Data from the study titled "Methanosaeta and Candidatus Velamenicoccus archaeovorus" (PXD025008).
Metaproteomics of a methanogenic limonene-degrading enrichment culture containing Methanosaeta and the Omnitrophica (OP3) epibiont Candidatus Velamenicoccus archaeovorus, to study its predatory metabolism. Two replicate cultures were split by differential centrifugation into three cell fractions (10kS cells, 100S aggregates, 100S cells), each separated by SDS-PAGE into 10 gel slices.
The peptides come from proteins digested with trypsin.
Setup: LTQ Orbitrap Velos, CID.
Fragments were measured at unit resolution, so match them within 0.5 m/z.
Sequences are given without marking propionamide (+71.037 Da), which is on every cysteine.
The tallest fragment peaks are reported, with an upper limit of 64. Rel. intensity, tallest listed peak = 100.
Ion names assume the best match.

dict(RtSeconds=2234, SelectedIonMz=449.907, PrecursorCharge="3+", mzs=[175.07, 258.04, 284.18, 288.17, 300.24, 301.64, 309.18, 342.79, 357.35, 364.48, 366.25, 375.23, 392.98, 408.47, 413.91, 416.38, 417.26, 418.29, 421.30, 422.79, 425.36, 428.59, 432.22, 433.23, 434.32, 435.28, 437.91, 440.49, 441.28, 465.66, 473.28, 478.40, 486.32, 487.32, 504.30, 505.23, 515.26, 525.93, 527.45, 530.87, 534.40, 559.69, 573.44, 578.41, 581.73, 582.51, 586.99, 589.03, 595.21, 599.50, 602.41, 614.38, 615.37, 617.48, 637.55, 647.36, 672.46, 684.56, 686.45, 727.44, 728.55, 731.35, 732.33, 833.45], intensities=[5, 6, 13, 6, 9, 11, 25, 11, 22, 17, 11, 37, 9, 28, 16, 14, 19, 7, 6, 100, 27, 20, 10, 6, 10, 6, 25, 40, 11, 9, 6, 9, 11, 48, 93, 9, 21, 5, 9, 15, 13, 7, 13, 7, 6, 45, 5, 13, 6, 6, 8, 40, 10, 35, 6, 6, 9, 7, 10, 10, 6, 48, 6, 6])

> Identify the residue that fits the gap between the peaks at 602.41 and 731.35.
That is a gap of 128.94, so it matches glutamate (E) (residue mass 129.04).

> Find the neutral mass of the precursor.
Evaluating 3 × (m/z − 1.00728) gives 1346.699 Da.

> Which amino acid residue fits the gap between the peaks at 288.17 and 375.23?
The residue matching the gap of 87.06 is serine (S), residue mass 87.03.

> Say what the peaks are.
y1 +R at 175.07 | y2 +L at 288.17 | y3 +S at 375.23 | y4 +E at 504.30 | y5 +L at 617.48 | y5++ at 309.18 | y7 +SE at 833.45 | y7++ at 417.26 | b4 at 515.26 | b5 +S at 602.41 | b5++ at 301.64 | b6 +E at 731.35 | b6++ at 366.25 | b7++ +L at 422.79 | b8++ +E at 487.32 | b9++ +S at 530.87 | y4-H2O at 486.32 | b7-H2O++ at 413.91 | b8-H2O++ at 478.40 | b10-H2O++ at 578.41 | y4 M+1 at 505.23 | b6 M+1 at 732.33

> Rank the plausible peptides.
RQMVSELESLR
Match probability: 99%

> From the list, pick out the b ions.
b4, b5, b6, b7, b8 and b9.

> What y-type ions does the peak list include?
y1, y2, y3, y4, y5 and y7.